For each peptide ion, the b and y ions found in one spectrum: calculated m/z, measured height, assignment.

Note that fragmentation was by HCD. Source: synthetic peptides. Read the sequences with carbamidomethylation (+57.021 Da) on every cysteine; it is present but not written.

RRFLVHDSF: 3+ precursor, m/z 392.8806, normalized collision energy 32
[157.108, 3] b2^2+,[166.086, 51] y1,[230.643, 3] b3^2+,
[253.118, 15] y2,[287.185, 12] b4^2+,[313.210, 2] b2,
[336.719, 55] b5^2+,[405.248, 96] b6^2+,[460.278, 1] b3,
[462.762, 100] b7^2+,[505.204, 1] y4,[506.278, 15] b8^2+,
[573.362, 4] b4,[672.430, 15] b5

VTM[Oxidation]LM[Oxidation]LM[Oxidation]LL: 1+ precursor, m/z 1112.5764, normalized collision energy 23
[461.243, 4] b4,[505.305, 4] y4,[608.278, 30] b5,
[652.341, 13] y5,[721.362, 37] b6,[765.425, 12] y6,
[868.398, 69] b7,[912.460, 10] y7,[981.482, 100] b8

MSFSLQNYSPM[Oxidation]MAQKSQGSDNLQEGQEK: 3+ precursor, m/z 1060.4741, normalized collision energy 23
[366.148, 2] b3,[461.235, 3] y4,[590.278, 2] y5,
[774.368, 6] y14^2+,[808.366, 2] b7,[838.398, 4] y15^2+,
[873.916, 5] y16^2+,[939.437, 3] y17^2+,[945.464, 4] y8,
[971.429, 1] b8,[988.439, 2] b17^2+,[1058.461, 2] b9,
[1060.491, 100] y9,[1061.481, 44] y19^2+,[1104.997, 14] y20^2+,
[1147.523, 1] y10,[1186.528, 8] y21^2+,[1204.544, 5] y11,
[1243.550, 13] y22^2+,[1307.579, 10] y23^2+,[1364.121, 6] y24^2+,
[1407.637, 3] y25^2+,[1419.635, 3] y13,[1547.730, 2] y14

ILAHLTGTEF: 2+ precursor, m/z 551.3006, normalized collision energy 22
[166.086, 100] y1,[227.175, 12] b2,[295.129, 14] y2,
[298.213, 1] b3,[325.205, 1] b6^2+,[353.716, 1] b7^2+,
[396.177, 2] y3,[404.240, 5] b8^2+,[435.271, 5] b4,
[453.198, 4] y4,[468.761, 38] b9^2+,[494.759, 1] y9^2+,
[548.355, 11] b5,[554.246, 3] y5,[649.403, 12] b6,
[667.330, 1] y6,[706.425, 7] b7,[804.389, 1] y7,
[807.472, 30] b8,[875.426, 18] y8,[936.515, 74] b9,
[988.510, 5] y9

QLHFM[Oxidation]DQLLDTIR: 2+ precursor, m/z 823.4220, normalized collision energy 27
[175.119, 15] y1,[242.150, 5] b2,[379.209, 26] b3,
[389.251, 26] y3,[504.278, 11] y4,[526.277, 7] b4,
[617.362, 8] y5,[673.313, 4] b5,[702.851, 100] y11^2+,
[730.446, 9] y6,[759.393, 7] y12^2+,[788.340, 5] b6,
[858.504, 19] y7,[973.531, 16] y8,[1120.567, 14] y9,
[1257.593, 5] b10,[1267.635, 22] y10,[1404.694, 7] y11

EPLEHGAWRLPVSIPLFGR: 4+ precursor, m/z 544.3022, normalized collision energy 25
[175.119, 1] y1,[232.140, 2] y2,[295.176, 100] y5^2+,
[351.719, 2] y6^2+,[379.209, 24] y3,[492.293, 18] y4,
[493.295, 3] y9^2+,[569.326, 3] y15^3+,[589.346, 86] y5,
[612.341, 4] y16^3+,[650.035, 8] y17^3+,[682.386, 2] y18^3+,
[693.370, 1] b12^2+,[720.927, 1] y12^2+,[736.886, 12] b13^2+,
[789.462, 1] y7,[793.428, 7] b14^2+

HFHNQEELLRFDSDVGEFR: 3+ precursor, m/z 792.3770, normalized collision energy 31
[175.119, 14] y1,[285.135, 92] b2,[322.187, 35] y2,
[508.251, 3] y4,[607.320, 37] y5,[664.295, 3] b5,
[727.375, 11] y12^2+,[783.876, 20] b12^2+,[791.897, 5] y13^2+,
[809.379, 18] y7,[856.418, 4] y14^2+,[884.906, 14] b14^2+,
[920.447, 12] y15^2+,[924.406, 3] y8,[977.469, 45] y16^2+,
[1027.472, 16] b17^2+,[1045.998, 100] y17^2+,[1071.474, 3] y9,
[1119.532, 26] y18^2+

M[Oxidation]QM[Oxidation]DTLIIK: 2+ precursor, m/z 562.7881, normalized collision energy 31
[147.113, 100] y1,[260.197, 33] y2,[865.379, 95] b7,
[978.463, 21] b8

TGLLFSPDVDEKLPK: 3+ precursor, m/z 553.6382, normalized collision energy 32
[147.113, 3] y1,[159.076, 22] b2,[244.166, 30] y2,
[272.160, 45] b3,[307.697, 1] y5^2+,[357.250, 9] y3,
[365.211, 1] y6^2+,[385.245, 5] b4,[414.745, 4] y7^2+,
[472.258, 4] y8^2+,[485.345, 5] y4,[520.785, 100] y9^2+,
[532.313, 1] b5,[564.301, 48] y10^2+,[614.387, 7] y5,
[619.345, 1] b6,[637.835, 18] y11^2+,[694.377, 10] y12^2+,
[729.414, 15] y6,[750.919, 2] y13^2+,[828.483, 11] y7,
[831.425, 1] b8,[943.509, 11] y8,[1040.562, 29] y9,
[1127.594, 14] y10,[1274.663, 3] y11

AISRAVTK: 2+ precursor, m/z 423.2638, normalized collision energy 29
[147.113, 67] y1,[185.128, 19] b2,[248.160, 39] y2,
[287.687, 1] y5^2+,[299.687, 1] b6^2+,[331.203, 5] y6^2+,
[347.229, 6] y3,[387.745, 23] y7^2+,[428.262, 12] b4,
[499.299, 17] b5,[574.367, 54] y5,[598.367, 69] b6,
[661.399, 100] y6,[699.415, 55] b7,[774.483, 7] y7

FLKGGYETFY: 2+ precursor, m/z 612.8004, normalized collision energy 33
[182.081, 100] y1,[261.160, 10] b2,[329.150, 62] y2,
[448.729, 5] b8^2+,[666.361, 15] b6,[795.404, 24] b7,
[896.451, 50] b8,[964.441, 17] y8,[1043.520, 15] b9

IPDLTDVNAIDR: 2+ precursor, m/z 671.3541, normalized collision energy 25
[175.119, 3] y1,[211.144, 4] b2,[290.146, 2] y2,
[326.171, 10] b3,[403.230, 1] y3,[439.255, 5] b4,
[452.230, 1] y8^2+,[474.267, 1] y4,[508.772, 1] y9^2+,
[540.303, 2] b5,[566.286, 1] y10^2+,[588.310, 6] y5,
[614.812, 100] y11^2+,[655.330, 3] b6,[687.378, 7] y6,
[754.398, 1] b7,[802.405, 10] y7,[868.441, 1] b8,
[903.453, 17] y8,[939.478, 1] b9,[1016.537, 7] y9,
[1052.562, 1] b10,[1131.564, 13] y10,[1167.589, 1] b11,
[1228.617, 5] y11